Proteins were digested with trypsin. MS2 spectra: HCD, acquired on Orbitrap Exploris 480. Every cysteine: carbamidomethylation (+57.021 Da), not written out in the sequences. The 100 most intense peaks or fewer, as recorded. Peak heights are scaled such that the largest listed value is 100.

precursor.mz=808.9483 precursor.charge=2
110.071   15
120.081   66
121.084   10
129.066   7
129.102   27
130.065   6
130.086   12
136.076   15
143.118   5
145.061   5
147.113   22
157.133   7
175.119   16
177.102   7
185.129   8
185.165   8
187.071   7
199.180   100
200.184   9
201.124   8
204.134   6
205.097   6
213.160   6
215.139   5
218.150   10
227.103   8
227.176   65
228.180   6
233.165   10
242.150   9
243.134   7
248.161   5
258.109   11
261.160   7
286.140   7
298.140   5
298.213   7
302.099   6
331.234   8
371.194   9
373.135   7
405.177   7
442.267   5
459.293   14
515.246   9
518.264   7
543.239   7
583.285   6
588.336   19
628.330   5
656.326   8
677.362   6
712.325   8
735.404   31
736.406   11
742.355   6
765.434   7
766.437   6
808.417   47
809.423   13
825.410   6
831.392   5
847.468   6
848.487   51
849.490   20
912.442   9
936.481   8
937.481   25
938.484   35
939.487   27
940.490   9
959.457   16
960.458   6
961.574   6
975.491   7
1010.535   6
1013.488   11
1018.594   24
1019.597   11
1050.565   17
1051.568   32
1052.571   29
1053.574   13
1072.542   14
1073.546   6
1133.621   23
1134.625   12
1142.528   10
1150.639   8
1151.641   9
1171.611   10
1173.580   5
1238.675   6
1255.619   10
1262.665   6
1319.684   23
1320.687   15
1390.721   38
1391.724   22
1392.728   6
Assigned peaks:
mz,ion
199.18,a2
120.08,immonium F
227.18,b2
848.49,y7
1390.72,y13
735.40,y6
129.10,y1-18
1018.59,y9
1319.68,y12
1133.62,y10
147.11,y1
1391.72,y13 isotope
849.49,y7 isotope
588.34,y5
1320.69,y12 isotope
459.29,y4
1134.63,y10 isotope
130.09,y1-17
258.11,internal EQ
736.41,y6 isotope
1019.60,y9 isotope
233.17,internal LF-28
121.08,immonium F isotope
218.15,y2
371.19,internal EQL
200.18,a2 isotope
242.15,internal QL
331.23,y3
185.13,internal LA
656.33,b7
201.12,y2-17
373.14,internal AGED
405.18,internal FEQ
298.21,b3
518.26,internal LFEQ
157.13,internal LA-28
187.07,internal GE
129.07,internal AG
286.14,internal DGI
261.16,internal LF
1262.67,y11
1392.73,y13 2nd isotope
961.57,y8
228.18,b2 isotope
302.10,internal GED
442.27,y4-17
628.33,a7
Peptide matches: {"ILAGEDGILFEQLAK": "confident"}
Molecular formula: C74H121N17O23; Calculated monoisotopic mass: 1615.8821 Da; Error: -0.0 ppm; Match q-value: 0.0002; Precursor neutral mass: 1615.882 Da; Stretches of unproven order: none